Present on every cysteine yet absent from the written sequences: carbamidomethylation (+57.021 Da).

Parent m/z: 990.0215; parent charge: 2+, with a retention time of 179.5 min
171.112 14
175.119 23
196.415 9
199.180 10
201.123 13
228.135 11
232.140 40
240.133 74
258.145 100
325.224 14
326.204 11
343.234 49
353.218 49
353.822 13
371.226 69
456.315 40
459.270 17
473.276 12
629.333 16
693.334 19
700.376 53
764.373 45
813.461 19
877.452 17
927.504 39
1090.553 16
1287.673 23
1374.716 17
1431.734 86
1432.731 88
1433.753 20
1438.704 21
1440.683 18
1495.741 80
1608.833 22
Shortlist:
* IGSLLGSFNVNIASM[Oxidation]QVGR [low, 60%]
* LGSLLGSFNVNIASM[Oxidation]QVGR [low, 40%]
Precursor neutral mass: 1978.028 Da
Ion assignments (first sequence): 258.145 is b3, 1432.731 is y14-CH4SO M+1, 1431.734 is y14-CH4SO, 1495.741 is y14, 240.133 is b3-H2O, 371.226 is b4, 700.376 is y7-CH4SO, 353.218 is b4-H2O, 343.234 is a4, 764.373 is y7, 232.140 is y2, 927.504 is y9-CH4SO, 1287.673 is y12-CH4SO, 175.119 is y1, 1608.833 is y15, 1438.704 is y13, 813.461 is y8-CH4SO, 693.334 is y6, 1374.716 is y13-CH4SO, 877.452 is y8, 459.270 is y4, 629.333 is y6-CH4SO, 1090.553 is y10, 171.112 is b2, 201.123 is int SL, 228.135 is int NI

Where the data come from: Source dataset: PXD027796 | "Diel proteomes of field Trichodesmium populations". Conditions of this sample: organism: Trichodesmium; material: colonies of mixed morphology; setting: open ocean surface, subtropical Atlantic; extract: SDS protein extract, tryptic digest. Protease: trypsin. Acquisition instrument: Q Exactive HF.